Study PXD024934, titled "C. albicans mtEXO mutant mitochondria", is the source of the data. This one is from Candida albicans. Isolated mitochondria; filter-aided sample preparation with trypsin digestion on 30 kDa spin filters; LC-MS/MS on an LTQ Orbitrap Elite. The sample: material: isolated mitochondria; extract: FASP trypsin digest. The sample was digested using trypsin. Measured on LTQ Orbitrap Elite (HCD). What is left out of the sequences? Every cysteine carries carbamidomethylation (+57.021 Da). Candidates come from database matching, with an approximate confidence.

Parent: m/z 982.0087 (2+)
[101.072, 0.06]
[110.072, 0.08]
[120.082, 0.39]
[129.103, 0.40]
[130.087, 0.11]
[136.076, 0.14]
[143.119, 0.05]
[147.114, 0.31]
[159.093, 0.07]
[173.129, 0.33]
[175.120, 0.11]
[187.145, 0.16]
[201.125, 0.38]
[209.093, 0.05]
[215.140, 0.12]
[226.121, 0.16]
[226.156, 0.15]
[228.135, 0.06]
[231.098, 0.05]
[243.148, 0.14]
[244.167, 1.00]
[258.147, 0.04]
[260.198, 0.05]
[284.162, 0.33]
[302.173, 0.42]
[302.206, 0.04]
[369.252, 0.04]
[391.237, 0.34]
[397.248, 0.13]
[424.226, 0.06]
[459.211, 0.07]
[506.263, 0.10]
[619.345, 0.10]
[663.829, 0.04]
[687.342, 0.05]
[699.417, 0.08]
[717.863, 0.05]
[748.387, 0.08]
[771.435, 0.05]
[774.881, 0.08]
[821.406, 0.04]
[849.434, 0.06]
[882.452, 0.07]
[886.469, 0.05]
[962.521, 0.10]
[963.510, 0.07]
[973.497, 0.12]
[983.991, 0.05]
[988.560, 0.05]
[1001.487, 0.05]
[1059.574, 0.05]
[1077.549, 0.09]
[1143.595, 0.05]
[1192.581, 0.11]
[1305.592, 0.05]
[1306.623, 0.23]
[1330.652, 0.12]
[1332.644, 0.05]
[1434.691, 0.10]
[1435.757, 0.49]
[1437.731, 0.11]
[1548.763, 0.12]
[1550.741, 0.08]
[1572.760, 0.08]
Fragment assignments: 147.11 (y1), 244.17 (y2), 391.24 (y3), 506.26 (y4), 619.35 (y5), 748.39 (y6), 849.43 (y7), 962.52 (y8), 1077.55 (y9), 1192.58 (y10), 1306.62 (y11), 1434.69 (y12), 717.86 (y12++), 1548.76 (y13), 774.88 (y13++), 201.13 (b2), 302.17 (b3), 771.44 (b7), 886.47 (b8), 1001.49 (b9), 1572.76 (b14), 129.10 (y1-H2O), 130.09 (y1-NH3), 226.16 (y2-H2O), 284.16 (b3-H2O), 397.25 (b4-H2O), 663.83 (b12-H2O++), 173.13 (a2), 973.50 (p-NH3++), 187.15 (internal LT-CO), 215.14 (internal LT), 228.14 (internal IN), 231.10 (internal TE), 243.15 (internal NK), 459.21 (internal DLTE), 120.08 (imm(F))
Likeliest peptide: SLTINKNDDLTELDFPK
Est. probability: 0.99
Formula: C86H139N21O31
Precursor mass error: +4.2 ppm
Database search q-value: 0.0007
Protein: Ecm33p (ECM33, A0A1D8PCY4)
Protein positions: 257-273
Species: Candida albicans
Observed mass: 1962.003 Da
Stretches of unproven order: S1-L2